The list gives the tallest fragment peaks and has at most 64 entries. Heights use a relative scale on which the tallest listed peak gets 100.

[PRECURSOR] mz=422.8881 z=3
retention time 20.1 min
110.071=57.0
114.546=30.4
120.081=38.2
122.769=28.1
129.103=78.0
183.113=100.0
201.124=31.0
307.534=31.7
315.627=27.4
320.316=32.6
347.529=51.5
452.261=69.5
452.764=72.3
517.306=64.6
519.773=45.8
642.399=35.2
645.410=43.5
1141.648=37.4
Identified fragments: y4 517.306; y5 +K 645.410; y8++ +DMF 519.773; a2 201.124; Imm-F 120.081
Ranked matches:
1. EVDMFKTQLR, probability 0.90
Calculated monoisotopic mass: 1265.6438 Da; Mass error: -1.1 ppm; Intensity explained: 26%; Bonds covered: 3 of 9; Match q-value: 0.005; Protein: Phosphoenolpyruvate-protein phosphotransferase (ptsP, A0A4P9CE02); Species: Eubacterium maltosivorans; Residues whose order the peaks leave open: E1-V2, D3-F5, T7-R10

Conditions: Organism(s): Eubacterium maltosivorans. The sample: material: cells; medium: basal medium with 2.5 g/L peptone and 2.5 g/L yeast extract; treatment: carnitine; dose: 20 mM; time: late exponential phase. The sample was digested using trypsin. Acquisition: HCD on Orbitrap Exploris 480.